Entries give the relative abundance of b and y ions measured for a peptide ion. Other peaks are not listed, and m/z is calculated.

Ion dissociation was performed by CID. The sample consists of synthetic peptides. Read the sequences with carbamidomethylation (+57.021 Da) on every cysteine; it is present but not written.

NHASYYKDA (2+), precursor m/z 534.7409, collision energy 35
[205.082, 113] y2;[252.109, 528] b2;[323.146, 283] b3;[333.177, 151] y3;[410.178, 38] b4;[477.719, 189] y8^2;[490.217, 999] b8^2;[496.240, 151] y4;[573.242, 151] b5;[659.304, 75] y5
[736.305, 528] b6;[746.336, 339] y6;[817.373, 659] y7;[864.400, 189] b7

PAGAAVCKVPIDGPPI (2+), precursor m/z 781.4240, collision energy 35
[226.119, 20] b3;[229.155, 50] y2;[297.156, 60] b4;[326.207, 160] y3;[368.193, 100] b5;[383.229, 140] y4;[427.731, 20] b9^2;[467.261, 150] b6;[468.282, 30] y9^2;[498.256, 60] y5
[590.313, 50] b12^2;[597.831, 30] y11^2;[611.340, 50] y6;[618.824, 70] b13^2;[627.292, 140] b7;[633.350, 30] y12^2;[667.350, 210] b14^2;[668.868, 110] y13^2;[697.379, 70] y14^2;[708.393, 999] y7
[715.877, 480] b15^2;[732.898, 240] y15^2;[755.387, 210] b8;[807.461, 120] y8;[854.455, 749] b9;[935.556, 160] y9;[951.508, 30] b10;[1064.592, 220] b11;[1095.587, 360] y10;[1179.619, 390] b12
[1194.655, 150] y11;[1236.641, 150] b13;[1265.692, 90] y12;[1333.693, 50] b14;[1393.751, 10] y14

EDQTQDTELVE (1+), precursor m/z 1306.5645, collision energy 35
[602.242, 30] b5;[717.269, 50] b6;[818.316, 70] b7;[934.436, 10] y8;[947.359, 120] b8;[1060.443, 430] b9;[1062.495, 10] y9;[1159.511, 999] b10;[1177.522, 60] y10

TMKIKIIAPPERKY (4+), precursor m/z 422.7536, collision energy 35
[199.111, 59] y4^3;[201.461, 12] b5^3;[233.095, 176] b2;[298.164, 12] y4^2;[301.688, 35] b5^2;[310.176, 24] y2;[325.187, 24] y8^3;[346.690, 35] y5^2;[358.230, 118] b6^2;[361.190, 35] b3
[362.882, 165] y9^3;[365.232, 71] b10^3;[395.216, 999] y6^2;[405.580, 165] y10^3;[408.246, 82] b11^3;[414.772, 94] b7^2;[430.735, 235] y7^2;[443.275, 35] y11^3;[450.291, 35] b8^2;[466.277, 24] y3
[474.274, 82] b4;[485.973, 540] y12^3;[487.277, 306] y8^2;[498.817, 35] b9^2;[502.978, 94] b13^3;[529.653, 282] y13^3;[543.819, 188] y9^2;[547.344, 24] b10^2;[595.320, 35] y4;[602.369, 94] b5
[607.866, 59] y10^2;[611.865, 24] b11^2;[664.408, 47] y11^2;[692.373, 141] y5;[715.453, 24] b6;[789.425, 82] y6;[860.462, 12] y7

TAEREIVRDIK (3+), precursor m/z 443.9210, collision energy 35
[147.113, 10] y1;[260.197, 130] y2;[535.783, 999] b9^2;[592.325, 20] b10^2

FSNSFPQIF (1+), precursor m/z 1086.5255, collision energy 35
[504.282, 999] y4;[583.251, 40] b5;[651.350, 80] y5;[680.304, 10] b6;[738.382, 30] y6;[808.362, 50] b7;[852.425, 20] y7;[921.446, 420] b8

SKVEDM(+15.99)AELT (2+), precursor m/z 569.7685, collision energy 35
[233.150, 191] y2;[315.203, 21] b3;[433.229, 42] y4;[444.245, 106] b4;[453.697, 213] b8^2;[510.239, 999] b9^2;[559.272, 21] b5;[695.292, 42] y6;[706.308, 64] b6;[777.345, 85] b7
[906.387, 765] b8;[1019.471, 489] b9

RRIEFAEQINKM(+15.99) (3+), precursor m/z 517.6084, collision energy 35
[166.053, 80] y1;[213.650, 10] b3^2;[294.148, 50] y2;[351.706, 10] b5^2;[387.224, 20] b6^2;[408.191, 40] y3;[515.775, 40] b8^2;[521.275, 10] y4;[555.336, 20] b4;[572.317, 509] b9^2
[629.339, 999] b10^2;[649.334, 20] y5;[693.386, 749] b11^2;[702.405, 80] b5;[902.484, 20] b7;[996.482, 10] y8

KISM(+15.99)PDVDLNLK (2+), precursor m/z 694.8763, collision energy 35
[242.186, 86] b2;[260.197, 86] y2;[329.218, 29] b3;[374.240, 86] y3;[394.205, 57] b7^2;[476.254, 114] b4;[487.324, 771] y4;[530.771, 57] y9^2;[565.282, 57] b10^2;[602.351, 143] y5
[621.824, 114] b11^2;[630.829, 86] y11^2;[688.333, 86] b6;[701.419, 171] y6;[787.402, 86] b7;[816.446, 29] y7;[902.429, 657] b8;[913.499, 999] y8;[1015.513, 143] b9;[1060.534, 86] y9
[1129.556, 257] b10;[1147.566, 514] y10;[1242.640, 171] b11;[1260.650, 171] y11

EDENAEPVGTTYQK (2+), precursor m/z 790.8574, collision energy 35
[438.235, 20] y3;[539.282, 60] y4;[559.199, 60] b5;[640.330, 20] y5;[668.823, 30] y12^2;[688.242, 250] b6;[697.352, 210] y6;[884.363, 50] b8;[893.473, 999] y8;[941.385, 10] b9
[1022.515, 210] y9;[1042.432, 40] b10;[1093.552, 60] y10;[1143.480, 10] b11;[1207.595, 30] y11;[1306.543, 10] b12;[1434.602, 20] b13

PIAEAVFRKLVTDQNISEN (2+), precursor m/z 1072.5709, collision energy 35
[411.224, 60] b4;[462.219, 20] y4;[482.261, 90] b5;[563.343, 20] b10^2;[576.262, 40] y5;[581.329, 100] b6;[612.877, 20] b11^2;[630.825, 10] y11^2;[663.401, 20] b12^2;[704.321, 150] y6
[720.914, 110] b13^2;[728.398, 70] b7;[782.410, 20] y13^2;[784.943, 100] b14^2;[819.348, 40] y7;[831.944, 30] y14^2;[841.965, 290] b15^2;[867.463, 110] y15^2;[884.499, 480] b8;[898.507, 539] b16^2
[920.396, 130] y8;[931.984, 40] y16^2;[942.023, 170] b17^2;[967.503, 100] y17^2;[1006.544, 689] b18^2;[1012.594, 320] b9;[1019.464, 90] y9;[1024.045, 30] y18^2;[1125.678, 470] b10;[1132.548, 30] y10
[1224.746, 869] b11;[1260.643, 60] y11;[1325.794, 150] b12;[1416.744, 50] y12;[1440.821, 999] b13;[1563.812, 70] y13;[1568.880, 80] b14;[1662.881, 30] y14;[1682.922, 10] b15;[1733.918, 20] y15